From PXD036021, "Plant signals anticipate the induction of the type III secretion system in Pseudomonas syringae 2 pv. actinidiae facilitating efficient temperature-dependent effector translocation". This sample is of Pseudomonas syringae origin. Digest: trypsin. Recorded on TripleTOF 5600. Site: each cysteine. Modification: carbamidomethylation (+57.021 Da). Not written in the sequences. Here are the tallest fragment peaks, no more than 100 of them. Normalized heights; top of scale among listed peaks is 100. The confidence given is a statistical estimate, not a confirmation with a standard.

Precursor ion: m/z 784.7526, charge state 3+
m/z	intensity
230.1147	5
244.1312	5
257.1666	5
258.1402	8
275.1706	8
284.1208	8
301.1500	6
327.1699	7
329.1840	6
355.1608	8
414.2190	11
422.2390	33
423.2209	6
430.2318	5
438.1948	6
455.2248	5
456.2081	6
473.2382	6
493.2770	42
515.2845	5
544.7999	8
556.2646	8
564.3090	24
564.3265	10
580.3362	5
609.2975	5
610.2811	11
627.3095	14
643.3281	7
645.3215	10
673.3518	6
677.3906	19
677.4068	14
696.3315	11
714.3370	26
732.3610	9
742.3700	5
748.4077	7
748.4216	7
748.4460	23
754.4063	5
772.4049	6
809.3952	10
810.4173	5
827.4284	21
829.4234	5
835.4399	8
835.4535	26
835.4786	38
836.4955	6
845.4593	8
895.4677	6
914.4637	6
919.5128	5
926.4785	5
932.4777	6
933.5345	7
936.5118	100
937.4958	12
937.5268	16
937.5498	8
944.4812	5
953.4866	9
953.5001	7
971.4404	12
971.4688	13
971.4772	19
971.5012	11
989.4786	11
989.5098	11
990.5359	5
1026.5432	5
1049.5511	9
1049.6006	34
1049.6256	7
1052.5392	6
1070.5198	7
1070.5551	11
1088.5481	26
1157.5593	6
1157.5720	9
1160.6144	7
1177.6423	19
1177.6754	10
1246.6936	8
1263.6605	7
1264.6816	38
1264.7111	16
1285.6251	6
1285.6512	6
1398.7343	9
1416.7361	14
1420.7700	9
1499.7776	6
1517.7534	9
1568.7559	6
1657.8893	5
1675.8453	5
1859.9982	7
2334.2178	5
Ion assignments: 275.1706 y2 +QK | 422.2390 y3 +F | 493.2770 y4 +A | 564.3090 y5 +A | 677.3906 y6 +L | 748.4460 y7 +A | 835.4786 y8 +S | 936.5118 y9 +T | 1049.6006 y10 +L | 1177.6423 y11 +Q | 1264.6816 y12 +S | 1420.7700 y14 +GV | 754.4063 y15 2+ +S | 1026.5432 y21 2+ | 230.1147 b2 +QT | 301.1500 b3 +A | 473.2382 b5 +AT | 645.3215 b7 +TA | 732.3610 b8 +S | 932.4777 b10 +LS | 989.4786 b11 +G | 1088.5481 b12 +V | 1416.7361 b15 +SQL | 1517.7534 b16 +T | 1675.8453 b18 +SA | 1859.9982 b20 +LA | 258.1402 y2-NH3 | 1160.6144 y11-NH3 | 580.3362 y11-H2O 2+ | 1246.6936 y12-H2O | 845.4593 y17-H2O 2+ | 284.1208 b3-NH3 | 355.1608 b4-NH3 | 455.2248 b5-H2O | 456.2081 b5-NH3 | 556.2646 b6-H2O | 627.3095 b7-H2O | 714.3370 b8-H2O | 827.4284 b9-H2O | 914.4637 b10-H2O | 971.4772 b11-H2O | 1070.5551 b12-H2O | 1157.5720 b13-H2O | 1285.6512 b14-H2O | 1398.7343 b15-H2O | 1499.7776 b16-H2O | 329.1840 int. SQL | 430.2318 int. SQLT
Sequences that fit:
  QTAATTASLSGVSQLTSALAAFQK: 99%
Formula: C101H170N28O36
Calculated mass: 2351.2333 Da
Bonds covered: 19 of 23
Species: Pseudomonas syringae
Measured neutral mass: 2351.236 Da